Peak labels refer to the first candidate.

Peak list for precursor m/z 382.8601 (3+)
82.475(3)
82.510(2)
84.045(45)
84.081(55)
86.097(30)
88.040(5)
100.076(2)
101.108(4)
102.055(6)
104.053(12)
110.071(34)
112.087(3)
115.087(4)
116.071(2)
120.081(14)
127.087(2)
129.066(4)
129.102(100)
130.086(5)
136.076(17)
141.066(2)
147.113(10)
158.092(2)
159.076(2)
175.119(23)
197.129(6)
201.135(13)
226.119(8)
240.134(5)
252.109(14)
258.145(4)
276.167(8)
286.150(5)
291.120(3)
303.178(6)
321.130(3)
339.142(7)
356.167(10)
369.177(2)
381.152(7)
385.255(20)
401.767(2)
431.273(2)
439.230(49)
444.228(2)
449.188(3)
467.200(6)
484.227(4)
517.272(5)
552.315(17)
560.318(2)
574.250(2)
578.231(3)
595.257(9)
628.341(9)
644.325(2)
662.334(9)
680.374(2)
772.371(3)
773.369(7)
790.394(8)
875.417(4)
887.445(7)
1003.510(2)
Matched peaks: 84.05 -> imm Q-17, 86.10 -> imm L/I, 110.07 -> imm H, 112.09 -> imm R-17, 136.08 -> imm Y, 158.09 -> y1-17, 175.12 -> y1, 252.11 -> b2, 276.17 -> y2, 321.13 -> b3-18, 339.14 -> b3, 439.23 -> y3, 449.19 -> b4-18, 467.20 -> b4, 552.32 -> y4, 578.23 -> b5-17, 595.26 -> b5, 680.37 -> y5
Top hit: HNSQQIYTR
Est. probability: 99%
PTMs: none; Elemental formula: C48H75N17O16; Precursor mass error: +0.6 ppm; Intensity explained: 41%; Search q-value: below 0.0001; Organism: Schistosoma mansoni; Observed mass: 1145.558 Da; Order taken from the database: H1-N2

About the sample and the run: Sample origin: Schistosoma mansoni. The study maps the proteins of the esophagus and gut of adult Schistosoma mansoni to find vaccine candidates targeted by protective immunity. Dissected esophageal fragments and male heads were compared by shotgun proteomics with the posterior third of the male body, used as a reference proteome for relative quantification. Recorded for this sample: material: esophageal fragment; time: adult, 45 days after mouse infection. The protease here was trypsin.